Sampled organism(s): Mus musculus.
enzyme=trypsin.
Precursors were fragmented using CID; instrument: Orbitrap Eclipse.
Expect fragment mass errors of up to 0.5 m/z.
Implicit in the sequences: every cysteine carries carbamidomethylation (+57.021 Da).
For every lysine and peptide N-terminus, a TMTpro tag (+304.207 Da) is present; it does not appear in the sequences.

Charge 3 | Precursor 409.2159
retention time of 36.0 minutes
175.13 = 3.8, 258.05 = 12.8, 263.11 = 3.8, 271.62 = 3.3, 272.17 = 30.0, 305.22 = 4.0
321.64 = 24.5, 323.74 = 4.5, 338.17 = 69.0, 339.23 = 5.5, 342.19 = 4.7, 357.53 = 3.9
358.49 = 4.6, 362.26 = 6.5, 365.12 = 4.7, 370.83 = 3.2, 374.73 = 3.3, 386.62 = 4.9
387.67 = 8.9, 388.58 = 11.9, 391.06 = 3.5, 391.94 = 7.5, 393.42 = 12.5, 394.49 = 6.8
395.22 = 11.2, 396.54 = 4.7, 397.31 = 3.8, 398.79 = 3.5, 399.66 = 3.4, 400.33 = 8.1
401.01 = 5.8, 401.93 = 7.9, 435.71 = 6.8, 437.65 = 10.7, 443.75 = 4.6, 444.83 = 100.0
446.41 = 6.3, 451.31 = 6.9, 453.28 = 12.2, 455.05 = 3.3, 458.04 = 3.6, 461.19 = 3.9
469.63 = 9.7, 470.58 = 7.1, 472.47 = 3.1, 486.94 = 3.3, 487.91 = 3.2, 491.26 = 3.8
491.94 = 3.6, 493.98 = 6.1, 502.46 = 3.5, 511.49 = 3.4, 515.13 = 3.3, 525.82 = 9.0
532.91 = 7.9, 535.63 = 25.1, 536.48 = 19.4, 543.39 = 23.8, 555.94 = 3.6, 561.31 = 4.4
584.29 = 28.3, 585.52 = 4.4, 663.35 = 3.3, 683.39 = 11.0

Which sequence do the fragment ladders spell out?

The neutral mass calculated from the precursor m/z 409.2159 and charge 3+ is 1224.626 Da.

y series from the C-terminal end, starting value H2O + H+ (19.018):
y1 175.13: +156.11 = R
y2 338.17: +163.04 = Y
y3 453.28: +115.11 = D
y4 584.29: +131.01 = M
y5 683.39: +99.10 = V
Mass difference, last y ion to MH+: 542.24 = possibly H + T, after taking off the terminal +304.21 (order not shown)

Partial sequence: <542.24>VMDYR.

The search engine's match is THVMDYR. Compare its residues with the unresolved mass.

Gap 542.24 -> [TMTpro]-TH (542.314)
Total: 1224.625 Da calculated, 1224.626 Da from the precursor.

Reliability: 95%
Peaks accounted for: b5 2+ 444.83; y2 338.17; b2 2+ 272.17; y4 584.29; b2 543.39; y3 453.28; y5 683.39; b4 2+ 387.67; y5 2+ 342.19; y1 175.13